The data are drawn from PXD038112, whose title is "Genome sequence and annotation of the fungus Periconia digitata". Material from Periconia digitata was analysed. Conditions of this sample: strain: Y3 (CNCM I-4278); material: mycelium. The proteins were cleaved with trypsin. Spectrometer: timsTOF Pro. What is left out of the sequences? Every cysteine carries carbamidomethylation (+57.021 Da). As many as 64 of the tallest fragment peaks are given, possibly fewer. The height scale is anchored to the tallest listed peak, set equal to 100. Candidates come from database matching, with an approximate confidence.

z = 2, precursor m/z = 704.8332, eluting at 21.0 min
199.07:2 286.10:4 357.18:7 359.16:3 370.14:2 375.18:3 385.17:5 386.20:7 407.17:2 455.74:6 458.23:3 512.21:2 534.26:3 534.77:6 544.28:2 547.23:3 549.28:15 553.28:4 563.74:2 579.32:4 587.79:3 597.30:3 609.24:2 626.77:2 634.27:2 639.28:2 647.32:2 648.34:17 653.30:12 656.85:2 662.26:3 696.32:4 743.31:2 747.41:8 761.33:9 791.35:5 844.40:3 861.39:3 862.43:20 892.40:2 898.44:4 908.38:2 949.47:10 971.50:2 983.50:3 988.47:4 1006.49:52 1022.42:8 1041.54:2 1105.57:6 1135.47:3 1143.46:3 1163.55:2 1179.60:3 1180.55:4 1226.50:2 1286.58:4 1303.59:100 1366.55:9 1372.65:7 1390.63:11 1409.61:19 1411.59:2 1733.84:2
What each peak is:
549.28,y4
648.34,y5
747.41,y6
862.43,y7
949.47,y8
1006.49,y9
553.28,y10^2
647.32,y12^2
547.23,b6
662.26,b7
761.33,b8
988.47,y9-H2O
544.28,y10-H2O^2
587.79,y11-H2O^2
199.07,b2-H2O
286.10,b3-H2O
385.17,b4-H2O
743.31,b8-H2O
696.32,precursor-NH3^2
Match: DTSVGSDVVYRPN
Reliability: confident
Could also be: -
Modifications: none | Elemental formula: C59H93N17O23 | Calculated monoisotopic mass: 1407.6630 Da | Share of listed intensity explained: 37% | Cleavages seen: 8 of 12 | Protein's organism: Periconia digitata | Peptide ends: one end was not made by the enzyme | Stretches of unproven order: T2-S3, Y10-N13